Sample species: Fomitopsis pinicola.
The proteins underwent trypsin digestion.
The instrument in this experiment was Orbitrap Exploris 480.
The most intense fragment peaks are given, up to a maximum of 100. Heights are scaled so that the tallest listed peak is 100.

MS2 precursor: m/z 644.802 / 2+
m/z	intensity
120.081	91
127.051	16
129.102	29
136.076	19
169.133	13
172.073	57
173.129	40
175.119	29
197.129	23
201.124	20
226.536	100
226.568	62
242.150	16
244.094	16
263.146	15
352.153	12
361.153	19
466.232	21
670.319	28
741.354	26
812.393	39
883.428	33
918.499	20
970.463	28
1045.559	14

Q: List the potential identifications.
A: GNFSAAAGFGFDK, probability 99%

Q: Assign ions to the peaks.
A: 120.08 F immonium | 129.10 y1-18 | 172.07 b2 | 466.23 y4 | 670.32 y6 | 741.35 y7 | 812.39 y8 | 883.43 y9 | 970.46 y10

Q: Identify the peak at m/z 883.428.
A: The peak at m/z 883.428 is y9: the last 9 residues (AAAGFGFDK), charge 1+.